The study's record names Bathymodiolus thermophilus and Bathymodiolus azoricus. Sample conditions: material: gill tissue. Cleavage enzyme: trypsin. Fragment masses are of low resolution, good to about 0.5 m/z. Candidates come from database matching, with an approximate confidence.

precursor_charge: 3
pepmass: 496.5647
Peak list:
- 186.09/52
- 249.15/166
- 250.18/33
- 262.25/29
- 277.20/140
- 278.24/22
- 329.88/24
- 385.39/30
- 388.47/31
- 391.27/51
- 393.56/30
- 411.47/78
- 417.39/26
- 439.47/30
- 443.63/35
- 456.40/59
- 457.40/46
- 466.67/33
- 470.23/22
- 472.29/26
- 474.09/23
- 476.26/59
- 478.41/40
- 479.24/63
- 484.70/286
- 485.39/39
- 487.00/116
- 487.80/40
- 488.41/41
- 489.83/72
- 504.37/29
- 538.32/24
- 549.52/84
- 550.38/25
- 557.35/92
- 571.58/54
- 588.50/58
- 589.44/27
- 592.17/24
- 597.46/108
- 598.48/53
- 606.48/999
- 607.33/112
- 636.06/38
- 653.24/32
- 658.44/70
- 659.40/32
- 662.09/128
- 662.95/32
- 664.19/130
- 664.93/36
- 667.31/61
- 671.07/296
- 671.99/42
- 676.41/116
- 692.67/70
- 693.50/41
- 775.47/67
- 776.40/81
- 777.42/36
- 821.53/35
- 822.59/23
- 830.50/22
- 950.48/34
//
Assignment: FENFEYTTATHK (confidence 0.99)
Calculated mass: 1486.6729 Da
Backbone bonds with an ion: 9 of 11
Observed mass: 1486.672 Da
Peak labels: 249.15 a2+ | 277.20 b2+ | 329.88 y6++ | 385.39 y3+ | 391.27 b3+ | 411.47 y7++ | 456.40 y4+ | 538.32 b4+ | 549.52 y9++ | 557.35 y5+ | 597.46 y10-H2O++ | 606.48 y10++ | 658.44 y6+ | 659.40 y6+ 13C | 667.31 b5+ | 671.07 y11++ | 821.53 y7+ | 822.59 y7+ 13C | 830.50 b6+ | 950.48 y8+